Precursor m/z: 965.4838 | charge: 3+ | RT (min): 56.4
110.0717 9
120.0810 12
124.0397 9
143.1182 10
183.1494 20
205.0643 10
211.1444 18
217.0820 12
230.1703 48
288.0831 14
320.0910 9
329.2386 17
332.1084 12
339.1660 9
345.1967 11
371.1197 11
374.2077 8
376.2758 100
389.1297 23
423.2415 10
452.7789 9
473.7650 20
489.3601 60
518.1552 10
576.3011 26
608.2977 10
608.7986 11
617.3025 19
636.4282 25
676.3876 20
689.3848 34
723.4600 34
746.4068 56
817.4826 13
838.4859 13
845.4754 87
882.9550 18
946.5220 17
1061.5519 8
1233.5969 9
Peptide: [+229.1629]-VSC[+57.0215]LGVTDDGM[+15.9949]AVATGSW[+3.9949]DSFLK[+229.1629]
P(correct): 0.80
Observed mass: 2893.430 Da
Fragment ions:
376.2758,y1
845.4754,b6
489.3601,y2
746.4068,b5
230.1703,cleaved tag
723.4600,y4
689.3848,b4
576.3011,b3
636.4282,y3
389.1297,TDDG internal
329.2386,b1
946.5220,b7
288.0831,DDG internal
817.4826,a6
838.4859,y5
217.0820,TD internal
120.0810,Imm-F
332.1084,TDD internal
205.0643,GM[+15.9949] internal
1233.5969,b10
320.0910,DGM[+15.9949] internal
1061.5519,b8

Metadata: Species sampled: Mus musculus. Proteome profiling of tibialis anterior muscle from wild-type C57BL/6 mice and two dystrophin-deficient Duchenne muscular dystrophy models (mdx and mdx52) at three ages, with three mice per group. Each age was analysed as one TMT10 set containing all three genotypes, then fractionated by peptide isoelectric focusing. Conditions of this sample: strain: C57BL/6 background; material: tibialis anterior muscle; health: mixed: healthy and Duchenne muscular dystrophy models; time: 80 weeks of age; multiplexed genotypes: wild type, mdx, mdx52 (3 mice each); fraction: IEF fraction 12. Digestion enzyme: trypsin. Acquisition details: instrument Q Exactive, fragmentation HCD.